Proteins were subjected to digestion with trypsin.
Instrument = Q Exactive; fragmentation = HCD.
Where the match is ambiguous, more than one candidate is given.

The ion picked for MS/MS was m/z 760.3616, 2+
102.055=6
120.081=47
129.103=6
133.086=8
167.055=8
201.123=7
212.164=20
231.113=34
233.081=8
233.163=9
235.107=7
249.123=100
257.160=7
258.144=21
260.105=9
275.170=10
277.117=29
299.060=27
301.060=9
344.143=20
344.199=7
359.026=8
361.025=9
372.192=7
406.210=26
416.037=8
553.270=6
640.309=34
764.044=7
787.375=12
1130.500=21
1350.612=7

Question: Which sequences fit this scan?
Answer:
1. EFLDDLFSFMQK (confidence 0.99)

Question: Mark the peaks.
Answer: y2 at 275.17; y3 at 406.21; y5 at 640.31; y6 at 787.38; b2 at 277.12; y1-H2O at 129.10; y2-H2O at 257.16; y2-NH3 at 258.14; b3-H2O at 372.19; a1 at 102.06; a2 at 249.12; int. FS at 235.11; int. MQ at 260.11; int. LDD at 344.14; Imm-F at 120.08

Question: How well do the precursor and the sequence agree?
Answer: Calc. m/z 760.3605, error +1.4 ppm.

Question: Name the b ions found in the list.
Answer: b2.

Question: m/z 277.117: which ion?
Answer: The peak at m/z 277.117 belongs to b2, i.e. the first 2 residues (EF), charge 1+.

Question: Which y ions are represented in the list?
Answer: y2, y3, y5 and y6.